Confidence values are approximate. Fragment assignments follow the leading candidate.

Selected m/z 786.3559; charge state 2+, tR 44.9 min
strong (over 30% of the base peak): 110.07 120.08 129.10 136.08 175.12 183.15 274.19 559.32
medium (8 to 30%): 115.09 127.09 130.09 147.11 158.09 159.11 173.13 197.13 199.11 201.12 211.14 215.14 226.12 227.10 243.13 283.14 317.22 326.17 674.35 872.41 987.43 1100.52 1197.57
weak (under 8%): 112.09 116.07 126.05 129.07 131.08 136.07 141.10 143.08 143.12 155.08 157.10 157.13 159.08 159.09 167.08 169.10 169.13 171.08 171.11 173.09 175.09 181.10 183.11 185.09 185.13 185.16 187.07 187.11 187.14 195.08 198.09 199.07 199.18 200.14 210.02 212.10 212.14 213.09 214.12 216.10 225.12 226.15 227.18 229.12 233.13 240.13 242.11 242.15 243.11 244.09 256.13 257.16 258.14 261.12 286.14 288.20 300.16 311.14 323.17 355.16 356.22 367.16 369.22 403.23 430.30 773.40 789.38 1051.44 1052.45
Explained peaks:
175.12: y1 +R
274.19: y2 +V
403.23: y3 +E
559.32: y5 +GV
674.35: y6 +D
789.38: y7 +D
1051.44: y9 +DM[Oxidation]
311.14: b2 +FY
158.09: y1-NH3
257.16: y2-NH3
872.41: y8-CH4SO
987.43: y9-CH4SO
1100.52: y10-CH4SO
1197.57: y11-CH4SO
283.14: a2
286.14: internal-GVE
326.17: internal-PID
112.09: immonium R-NH3
120.08: immonium F
136.08: immonium Y
1052.45: y9 M+1
Candidate: FYPIDM[Oxidation]DDGVEVR
Match confidence: 0.99
Modified residues: oxidation on M6 | Elemental formula: C69H102N16O24S | Error: -0.1 ppm | Share of listed intensity explained: 41% | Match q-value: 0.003 | Precursor neutral mass: 1570.697 Da

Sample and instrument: Proteolytic enzyme: trypsin. The fragmentation method was HCD.